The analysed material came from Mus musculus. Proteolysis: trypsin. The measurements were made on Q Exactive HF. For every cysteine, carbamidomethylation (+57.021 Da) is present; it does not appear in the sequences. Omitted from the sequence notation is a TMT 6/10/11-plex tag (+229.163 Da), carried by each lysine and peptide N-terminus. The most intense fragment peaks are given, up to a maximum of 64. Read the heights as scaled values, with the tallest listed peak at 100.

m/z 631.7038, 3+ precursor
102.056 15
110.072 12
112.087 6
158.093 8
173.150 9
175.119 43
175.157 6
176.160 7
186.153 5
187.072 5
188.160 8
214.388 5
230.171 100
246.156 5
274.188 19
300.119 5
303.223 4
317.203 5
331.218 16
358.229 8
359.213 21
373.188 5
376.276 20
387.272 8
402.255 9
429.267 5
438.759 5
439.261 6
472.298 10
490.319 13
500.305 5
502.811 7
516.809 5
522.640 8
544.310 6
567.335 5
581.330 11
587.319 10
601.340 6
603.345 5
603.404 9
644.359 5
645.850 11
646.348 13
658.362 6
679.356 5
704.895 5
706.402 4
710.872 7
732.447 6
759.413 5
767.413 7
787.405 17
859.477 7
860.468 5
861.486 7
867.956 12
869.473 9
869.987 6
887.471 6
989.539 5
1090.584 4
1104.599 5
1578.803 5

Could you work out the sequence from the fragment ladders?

Precursor: m/z 631.7038; charge: 3+; neutral mass: 1892.090 Da.

Beginning at water plus a proton (19.018), read the y ions from the C-terminus:
y1 376.276: +357.258 = K(+229.16)
y2 490.319: +114.043 = N
y3 603.404: +113.085 = L/I
y4 732.447: +129.043 = E
y5 861.486: +129.039 = E
y6 989.539: +128.053 = Q
y7 1090.584: +101.045 = T
From the final y ion to the whole peptide (MH+): 802.51 = a gap that this step does not resolve

These singly charged ions give only part of the sequence: {802.51}TQEELNK. Each L may be isoleucine.

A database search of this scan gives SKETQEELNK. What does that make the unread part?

- [TMT6plex]-SK[TMT6plex]E: calculated 802.495, observed 802.51
Its calculated mass is 1892.082 Da, and the precursor gives 1892.090.

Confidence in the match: high, 99%
Peak labels:
cleaved tag 230.171
y1 376.276
imm. E 102.056
b7²⁺ 13C 646.348
y2 490.319
b7²⁺ 645.850
b6²⁺ 581.330
y3 603.404
b3²⁺ 402.255
y5 861.486
y4 732.447
b1 317.203
b9²⁺ 759.413
b5²⁺ 516.809
y6 989.539
y7 1090.584